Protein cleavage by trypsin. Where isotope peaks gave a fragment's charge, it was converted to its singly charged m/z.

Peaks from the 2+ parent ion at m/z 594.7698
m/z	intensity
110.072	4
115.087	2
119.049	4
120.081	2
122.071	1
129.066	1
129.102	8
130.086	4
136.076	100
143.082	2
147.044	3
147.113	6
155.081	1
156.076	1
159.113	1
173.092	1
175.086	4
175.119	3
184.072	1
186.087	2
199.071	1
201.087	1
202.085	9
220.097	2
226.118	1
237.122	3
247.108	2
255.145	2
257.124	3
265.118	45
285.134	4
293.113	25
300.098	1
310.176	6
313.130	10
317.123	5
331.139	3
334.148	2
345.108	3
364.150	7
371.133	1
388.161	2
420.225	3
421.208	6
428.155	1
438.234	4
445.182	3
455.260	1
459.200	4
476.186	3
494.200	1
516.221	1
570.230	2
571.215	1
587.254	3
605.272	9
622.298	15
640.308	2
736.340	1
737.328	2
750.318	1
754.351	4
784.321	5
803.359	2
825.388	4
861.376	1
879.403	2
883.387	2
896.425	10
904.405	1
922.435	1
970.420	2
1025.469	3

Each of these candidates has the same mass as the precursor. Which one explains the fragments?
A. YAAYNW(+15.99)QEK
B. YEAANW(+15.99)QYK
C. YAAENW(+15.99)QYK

(B)
How many b and y ions does each candidate match? 3 for A, 10 for B and 7 for C.

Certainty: 0.90
Marked peaks:
  147.113 y1
  310.176 y2
  438.234 y3
  640.308 y4
  754.351 y5
  825.388 y6
  896.425 y7
  1025.469 y8
  293.113 b2
  364.150 b3
  129.102 y1-H2O
  130.086 y1-NH3
  420.225 y3-H2O
  421.208 y3-NH3
  622.298 y4-H2O
  737.328 y5-NH3
  879.403 y7-NH3
  265.118 a2
  115.087 int. AA-CO
  143.082 int. AA
  173.092 int. EA-CO
  186.087 int. AN
  201.087 int. EA
  257.124 int. AAN
  317.123 int. NW(+15.99)
  331.139 int. W(+15.99)Q
  388.161 int. ANW(+15.99)
  445.182 int. NW(+15.99)Q
  459.200 int. AANW(+15.99)
  494.200 int. W(+15.99)QY
  516.221 int. ANW(+15.99)Q
  136.076 immonium Y